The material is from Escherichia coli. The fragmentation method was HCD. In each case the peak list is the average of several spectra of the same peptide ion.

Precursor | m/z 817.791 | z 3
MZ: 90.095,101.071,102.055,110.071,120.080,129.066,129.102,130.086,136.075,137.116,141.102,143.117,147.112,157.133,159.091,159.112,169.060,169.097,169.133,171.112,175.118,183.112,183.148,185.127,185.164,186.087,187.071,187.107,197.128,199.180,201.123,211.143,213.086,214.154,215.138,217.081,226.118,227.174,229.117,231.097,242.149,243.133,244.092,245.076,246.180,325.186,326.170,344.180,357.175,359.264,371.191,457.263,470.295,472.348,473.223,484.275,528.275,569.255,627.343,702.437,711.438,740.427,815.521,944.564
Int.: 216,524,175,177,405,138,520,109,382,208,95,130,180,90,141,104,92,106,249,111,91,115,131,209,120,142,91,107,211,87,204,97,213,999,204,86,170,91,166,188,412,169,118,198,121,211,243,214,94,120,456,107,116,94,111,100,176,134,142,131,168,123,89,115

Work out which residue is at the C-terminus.
K, lysine.

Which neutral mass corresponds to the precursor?
Take the m/z, subtract 1.00728, multiply what remains by 3, and you get 2450.351 Da.

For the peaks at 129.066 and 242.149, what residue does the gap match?
Peak-to-peak difference 113.083; matches leucine or isoleucine (L/I), residue mass 113.084.

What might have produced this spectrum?
[+57.0215]-AIEIKVPDIGADEVEITEILVK
Estimated confidence: good
Competing matches: AIE[+57.0215]IKVPDIGADEVEITEILVK - speculative

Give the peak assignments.
101.071 a1
102.055 imm(E)
129.066 b1
129.102 y1-18
130.086 y1-17
147.112 y1
214.154 a2
242.149 b2
244.092 internal-GAD
246.180 y2
326.170 internal-PDI
344.180 internal-EIT
357.175 internal-DIGA
359.264 y3
371.191 b3
457.263 internal-ITEI
470.295 internal-EIKV
472.348 y4
473.223 internal-EITE
484.275 b4
569.255 internal-PDIGAD
702.437 y6
711.438 b6
815.521 y7
944.564 y8